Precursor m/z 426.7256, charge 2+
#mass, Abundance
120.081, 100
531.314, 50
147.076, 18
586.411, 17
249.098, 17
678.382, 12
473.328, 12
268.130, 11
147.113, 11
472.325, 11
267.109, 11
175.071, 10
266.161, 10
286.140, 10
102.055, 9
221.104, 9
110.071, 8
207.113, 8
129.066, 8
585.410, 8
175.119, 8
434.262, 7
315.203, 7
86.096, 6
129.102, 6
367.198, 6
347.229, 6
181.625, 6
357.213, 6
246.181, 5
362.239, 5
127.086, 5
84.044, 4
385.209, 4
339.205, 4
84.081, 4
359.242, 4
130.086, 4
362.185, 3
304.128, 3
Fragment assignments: 84.08 immonium K-NH3, 120.08 immonium F, 129.10 y1-H2O, 130.09 y1-NH3, 147.08 a2, 147.11 y1, 175.07 b2, 246.18 y2, 266.16 y5(2+), 268.13 PST-H2O internal, 286.14 PST internal, 304.13 b3-H2O, 347.23 y3, 385.21 PSTV internal, 434.26 y4, 531.31 y5, 678.38 y6
Likeliest peptide: SSFPSTVK (prob. 0.99)
Monoisotopic mass: 851.4389 Da
Error: -2.6 ppm
Matched intensity: 60%
Order not fixed by the main ion series: none

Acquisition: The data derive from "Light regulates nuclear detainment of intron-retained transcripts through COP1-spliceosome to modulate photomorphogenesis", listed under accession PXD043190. Species sampled: Arabidopsis thaliana. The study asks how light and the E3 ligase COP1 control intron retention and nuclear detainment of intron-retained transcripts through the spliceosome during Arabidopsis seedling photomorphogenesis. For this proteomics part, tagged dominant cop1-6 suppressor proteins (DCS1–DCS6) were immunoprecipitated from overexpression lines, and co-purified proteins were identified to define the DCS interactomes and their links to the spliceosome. The enzyme used for digestion was trypsin. Instrument: Orbitrap Fusion; fragmentation: HCD.